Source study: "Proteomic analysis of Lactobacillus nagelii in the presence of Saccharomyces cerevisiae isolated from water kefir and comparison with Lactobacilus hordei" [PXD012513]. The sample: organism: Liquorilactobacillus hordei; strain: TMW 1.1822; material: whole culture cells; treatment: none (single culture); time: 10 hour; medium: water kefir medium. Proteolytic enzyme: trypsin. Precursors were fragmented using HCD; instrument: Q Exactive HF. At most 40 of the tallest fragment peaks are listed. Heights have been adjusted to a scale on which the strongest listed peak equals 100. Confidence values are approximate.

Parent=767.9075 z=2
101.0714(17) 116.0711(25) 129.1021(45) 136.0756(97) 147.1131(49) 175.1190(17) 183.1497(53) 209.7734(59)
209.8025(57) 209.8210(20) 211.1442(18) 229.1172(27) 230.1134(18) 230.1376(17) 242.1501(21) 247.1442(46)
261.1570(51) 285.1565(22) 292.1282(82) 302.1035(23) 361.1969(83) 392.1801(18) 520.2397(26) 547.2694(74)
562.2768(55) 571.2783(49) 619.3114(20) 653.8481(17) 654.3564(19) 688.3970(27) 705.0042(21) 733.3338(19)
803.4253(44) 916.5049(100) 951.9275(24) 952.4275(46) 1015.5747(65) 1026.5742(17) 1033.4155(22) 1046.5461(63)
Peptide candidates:
#1 LDYQVLDKEGLNK | 99%
Mods: none
Explained intensity: 40%
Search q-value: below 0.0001
Species: Liquorilactobacillus hordei
Measured neutral mass: 1533.800 Da
Residues the ladder does not order: L1-D2, K8-L11
Assigned peaks:
916.50 → y8
136.08 → Imm-Y
1015.57 → y9
261.16 → y2
147.11 → y1
129.10 → y1-H2O
803.43 → y7
229.12 → b2
688.40 → y6
520.24 → b4
285.16 → GLN internal
619.31 → b5
392.18 → b3
101.07 → Imm-Q
653.85 → y11++